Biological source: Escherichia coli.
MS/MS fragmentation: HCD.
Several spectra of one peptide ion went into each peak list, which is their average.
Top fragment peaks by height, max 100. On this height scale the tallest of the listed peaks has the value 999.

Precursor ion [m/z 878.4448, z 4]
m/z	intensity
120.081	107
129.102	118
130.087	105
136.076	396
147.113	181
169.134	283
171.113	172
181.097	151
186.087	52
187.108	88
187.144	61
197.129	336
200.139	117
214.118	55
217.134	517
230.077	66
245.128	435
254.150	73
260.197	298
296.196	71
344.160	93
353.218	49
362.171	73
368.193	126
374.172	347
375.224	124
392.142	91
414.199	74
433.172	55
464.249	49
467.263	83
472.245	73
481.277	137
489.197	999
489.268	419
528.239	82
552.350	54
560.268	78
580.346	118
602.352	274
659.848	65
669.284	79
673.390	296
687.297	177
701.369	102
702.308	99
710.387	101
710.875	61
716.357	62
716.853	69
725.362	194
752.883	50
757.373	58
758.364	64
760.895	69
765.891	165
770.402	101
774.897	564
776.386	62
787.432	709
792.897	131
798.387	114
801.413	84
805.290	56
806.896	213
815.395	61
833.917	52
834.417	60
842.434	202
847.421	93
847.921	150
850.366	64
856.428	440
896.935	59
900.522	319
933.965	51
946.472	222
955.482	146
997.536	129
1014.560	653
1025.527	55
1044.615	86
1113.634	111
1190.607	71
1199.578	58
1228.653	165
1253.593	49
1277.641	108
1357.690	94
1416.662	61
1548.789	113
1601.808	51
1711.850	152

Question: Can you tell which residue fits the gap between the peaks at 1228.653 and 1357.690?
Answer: Delta = 129.037; match: glutamate (E) (residue mass 129.043).

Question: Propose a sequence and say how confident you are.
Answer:
- VPVGNITILHC[Carbamidomethyl]NTEYPTPFEDVNLNAINDLK - 99%

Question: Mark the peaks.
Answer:
120.081 → imm. F
129.102 → y1-H2O
130.087 → y1-NH3
136.076 → imm. Y
147.113 → y1
169.134 → a2
186.087 → NA internal
197.129 → b2
214.118 → VN internal
217.134 → PF-CO internal
230.077 → ND internal
245.128 → PF internal
254.150 → PVG internal
260.197 → y2
296.196 → b3
344.160 → YPT-H2O internal
353.218 → b4
362.171 → YPT internal
368.193 → PVGN internal
374.172 → PFE internal
375.224 → y3
392.142 → FED internal
414.199 → AIND internal
467.263 → b5
472.245 → y4-NH3
481.277 → PVGNI internal
489.197 → PFED internal
489.268 → y4
552.350 → a6
580.346 → b6
602.352 → y5
659.848 → b12(2+)
673.390 → y6
687.297 → PTPFED internal
701.369 → b13-H2O(2+)
702.308 → PFEDVN internal
752.883 → y13(2+)
765.891 → b14-H2O(2+)
770.402 → y7-NH3
774.897 → b14(2+)
787.432 → y7
792.897 → y14-NH3(2+)
801.413 → y14(2+)
847.421 → b15-H2O(2+)
847.921 → b15-NH3(2+)
856.428 → b15(2+)
900.522 → y8
946.472 → b17-H2O(2+)
955.482 → b17(2+)
997.536 → y9-NH3
1014.560 → y9
1044.615 → b10
1113.634 → y10
1199.578 → b21(2+)
1228.653 → y11
1357.690 → y12
1548.789 → b14
1601.808 → y14
1711.850 → b15